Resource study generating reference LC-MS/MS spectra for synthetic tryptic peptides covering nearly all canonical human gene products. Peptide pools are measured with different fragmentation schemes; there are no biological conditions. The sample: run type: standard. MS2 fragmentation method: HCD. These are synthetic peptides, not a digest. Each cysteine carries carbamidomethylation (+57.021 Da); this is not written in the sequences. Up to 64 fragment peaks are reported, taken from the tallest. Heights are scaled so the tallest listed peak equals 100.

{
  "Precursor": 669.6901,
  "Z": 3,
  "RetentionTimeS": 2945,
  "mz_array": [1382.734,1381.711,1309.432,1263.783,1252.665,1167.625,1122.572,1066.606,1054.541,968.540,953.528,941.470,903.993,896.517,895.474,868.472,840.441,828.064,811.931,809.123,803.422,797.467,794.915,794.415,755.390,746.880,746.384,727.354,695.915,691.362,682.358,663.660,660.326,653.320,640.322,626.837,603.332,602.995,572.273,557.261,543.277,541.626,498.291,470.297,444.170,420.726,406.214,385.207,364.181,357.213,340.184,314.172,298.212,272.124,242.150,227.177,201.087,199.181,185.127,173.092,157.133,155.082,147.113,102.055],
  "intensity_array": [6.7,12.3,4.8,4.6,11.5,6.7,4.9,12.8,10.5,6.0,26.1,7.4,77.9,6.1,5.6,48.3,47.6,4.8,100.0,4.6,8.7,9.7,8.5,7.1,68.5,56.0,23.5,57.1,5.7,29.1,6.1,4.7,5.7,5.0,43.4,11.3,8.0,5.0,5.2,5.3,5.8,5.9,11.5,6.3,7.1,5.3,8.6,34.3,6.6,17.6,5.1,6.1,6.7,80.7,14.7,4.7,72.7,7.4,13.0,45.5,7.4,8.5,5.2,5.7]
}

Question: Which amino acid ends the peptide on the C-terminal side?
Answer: Lysine, symbol K.

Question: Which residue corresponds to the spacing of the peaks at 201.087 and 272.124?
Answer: The difference is 71.037, which corresponds to alanine (A), residue mass 71.037.

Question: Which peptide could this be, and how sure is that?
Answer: AEALLQEGELLLSPHMQK
Match probability: 99%

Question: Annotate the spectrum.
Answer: 147.11 (y1) | 406.21 (y3) | 640.32 (y5) | 727.35 (y6) | 364.18 (y6^2) | 840.44 (y7) | 420.73 (y7^2) | 953.53 (y8) | 1066.61 (y9) | 1252.67 (y11) | 626.84 (y11^2) | 1381.71 (y12) | 691.36 (y12^2) | 811.93 (y14^2) | 868.47 (y15^2) | 903.99 (y16^2) | 603.00 (y16^3) | 201.09 (b2) | 272.12 (b3) | 385.21 (b4) | 498.29 (b5) | 755.39 (b7) | 1054.54 (b10) | 1167.63 (b11) | 682.36 (y12-H2O^2) | 746.38 (y13-H2O^2) | 746.88 (y13-NH3^2) | 803.42 (y14-NH3^2) | 895.47 (y16-NH3^2) | 173.09 (a2) | 357.21 (a4) | 470.30 (a5) | 157.13 (internal-AL-CO) | 185.13 (internal-AL) | 199.18 (internal-LL-CO) | 227.18 (internal-LL) | 242.15 (internal-LQ) | 298.21 (internal-ALL) | 314.17 (internal-EAL) | 444.17 (internal-QEGE) | 102.06 (imm(E)) | 603.33 (y16^3 isotope)